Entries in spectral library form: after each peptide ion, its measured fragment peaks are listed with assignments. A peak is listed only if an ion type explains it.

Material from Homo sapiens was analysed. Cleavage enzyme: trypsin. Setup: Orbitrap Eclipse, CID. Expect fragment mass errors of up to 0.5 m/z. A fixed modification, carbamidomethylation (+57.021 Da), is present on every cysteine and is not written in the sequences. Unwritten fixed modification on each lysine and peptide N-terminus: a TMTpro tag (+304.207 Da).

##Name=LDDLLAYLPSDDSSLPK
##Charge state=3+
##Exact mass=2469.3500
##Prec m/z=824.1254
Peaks
451.4 0.05 [y1+]; 548.4 1.00 [y2+]; 549.4 0.22 [y2+ 13C]; 555.0 0.09 [b7++]; 611.5 0.10 [b8++]
625.6 0.18 [y9++]; 661.5 0.06 [y3+]; 682.0 0.07 [y10++]; 862.1 0.16 [b13++]; 874.5 0.05 [b5+]
945.6 0.11 [b6+]; 946.7 0.05 [b6+ 13C]; 953.3 0.58 [b15-H2O++]; 1108.7 0.27 [b7+]; 1109.7 0.13 [b7+ 13C]
1221.7 0.35 [b8+]; 1222.7 0.21 [b8+ 13C]; 1249.7 0.09 [y9+]; 1250.7 0.06 [y9+ 13C]
END
Certainty: 0.99

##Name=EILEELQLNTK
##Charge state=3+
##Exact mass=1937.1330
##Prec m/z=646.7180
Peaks
390.4 0.07 [y4++]; 445.3 0.07 [y5-H2O++]; 451.4 0.39 [y1+]; 452.4 0.10 [y1+ 13C]; 454.4 0.09 [y5++]
459.8 0.24 [b5++]; 507.5 0.08 [b6-H2O++]; 510.8 0.11 [y6++]; 516.5 1.00 [b6++]; 547.4 0.66 [b2+]
548.4 0.06 [b2+ 13C]; 552.4 0.25 [y2+]; 553.4 0.05 [y2+ 13C]; 580.5 0.61 [b7++]; 636.8 0.35 [b8++]
660.5 0.06 [b3+]; 666.4 0.48 [y3+]; 667.4 0.09 [y3+ 13C]; 693.9 0.05 [b9++]; 735.6 0.10 [b10-H2O++]
744.6 0.73 [b10++]; 761.5 0.15 [y4-H2O+ or a4+]; 779.5 0.25 [y4+]; 780.5 0.06 [y4+ 13C]; 789.5 0.10 [b4+]
918.6 0.37 [b5+]; 919.6 0.09 [b5+ 13C]; 1031.6 0.16 [b6+]; 1032.6 0.05 [b6+ 13C]; 1159.7 0.14 [b7+]
1160.6 0.05 [b7+ 13C]
END
Certainty: 0.99

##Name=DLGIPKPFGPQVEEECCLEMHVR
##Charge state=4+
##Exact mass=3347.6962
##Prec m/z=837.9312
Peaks
411.3 0.09 [y3+]; 542.3 0.17 [y4+]; 590.5 0.14 [b3+]; 616.9 1.00 [b6++]; 671.3 0.16 [y5+]
703.5 0.47 [b4+]; 704.5 0.08 [b4+ 13C]; 767.6 0.36 [b9++]; 784.4 0.11 [y6+]; 880.2 0.21 [b11++]
883.0 0.48 [y19+++]; 908.6 0.08 [y14++]; 944.5 0.17 [y7+]; 977.4 0.15 [y22+++]; 1026.1 0.20 [b21+++]
1058.8 0.49 [b14++ or y17++]; 1104.5 0.19 [y8+]; 1123.3 0.15 [b15++]; 1233.5 0.15 [y9+]; 1362.6 0.09 [y10+]
1491.6 0.08 [y11+]
END
Certainty: 0.99

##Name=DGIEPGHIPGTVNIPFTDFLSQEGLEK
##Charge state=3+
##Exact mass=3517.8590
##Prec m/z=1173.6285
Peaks
420.2 0.08 [b1+]; 451.3 0.13 [y1+]; 505.8 0.10 [b7++]; 580.4 0.11 [y2+]; 719.4 0.36 [b4+]
720.5 0.09 [b4+ 13C]; 750.5 0.30 [y4+]; 796.6 0.38 [b13++]; 853.2 0.77 [b14++]; 873.5 0.08 [b6+]
879.6 0.18 [y5+]; 908.1 0.22 [y13++]; 1007.6 0.09 [y6+]; 1010.5 0.45 [b7+]; 1011.6 0.17 [b7+ 13C]
1083.3 0.32 [b18++]; 1094.6 0.34 [y7+]; 1123.7 1.00 [b8+]; 1124.7 0.49 [b8+ 13C]; 1198.9 0.67 [y19++]
1207.7 0.11 [y8+]; 1213.4 0.19 [b20++]; 1247.9 0.11 [b21-H2O++]; 1255.1 0.08 [y20++]; 1321.1 0.15 [b22++]
1354.8 0.22 [y9+]; 1355.8 0.13 [y9+ 13C]; 1385.5 0.30 [b23++]; 1401.1 0.32 [y23++]; 1414.1 0.09 [b24++]
1535.1 0.24 [b26++]; 1550.7 0.30 [y26++]; 1570.9 0.08 [y11+]; 1704.9 0.21 [b14+]; 1705.9 0.17 [b14+ 13C]
1815.0 0.79 [y13+]; 1816.0 0.59 [y13+ 13C]
END
Certainty: 0.99

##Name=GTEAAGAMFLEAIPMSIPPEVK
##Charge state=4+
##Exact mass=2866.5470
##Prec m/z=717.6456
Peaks
388.7 0.04 [y4++]; 437.4 1.00 [y5++]; 451.3 0.12 [y1+]; 550.4 0.06 [y2+]; 570.9 0.08 [b9++]
627.3 0.08 [b10++]; 645.3 0.02 [b4-H2O+]; 651.6 0.33 [y9++]; 692.0 0.08 [b11++]; 708.1 0.08 [y10++]
727.6 0.19 [b12++]; 776.5 0.05 [y4+]; 784.1 0.51 [b13++]; 864.4 0.03 [y13++]; 873.5 0.11 [y5+]
874.5 0.04 [y5+ 13C]; 898.1 0.04 [b15++]; 989.2 0.35 [b17-H2O++]; 998.2 0.15 [b17++]; 1566.8 0.10 [b13+]
1567.9 0.07 [b13+ 13C]
END
Certainty: 0.99

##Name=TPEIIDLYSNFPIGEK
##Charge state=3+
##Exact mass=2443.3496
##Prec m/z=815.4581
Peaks
424.3 0.11 [y5++]; 451.3 0.13 [y1+]; 497.9 0.06 [y6++]; 544.0 0.12 [b7++]; 580.4 0.06 [y2+]
598.4 0.05 [y8++]; 625.4 0.22 [b8++]; 637.4 0.17 [y3+]; 638.4 0.04 [y3+ 13C]; 659.9 0.03 [b9-H2O++]
745.5 0.03 [b4+]; 750.6 0.04 [y4+]; 799.7 1.00 [b11++]; 829.5 0.03 [y5-H2O+]; 847.6 0.62 [y5+]
848.6 0.15 [y5+ 13C]; 858.5 0.04 [b5+]; 904.6 0.04 [b13++]; 933.2 0.03 [b14++]; 973.5 0.04 [b6+]
994.6 0.07 [y6+]; 997.2 0.08 [b15++]; 1086.6 0.04 [b7+]; 1108.7 0.04 [y7+]; 1195.7 0.03 [y8+]
1249.7 0.07 [b8+]; 1250.7 0.03 [b8+ 13C]; 1450.8 0.04 [b10+]; 1597.9 0.07 [b11+]; 1598.9 0.04 [b11+ 13C]
END
Certainty: 0.99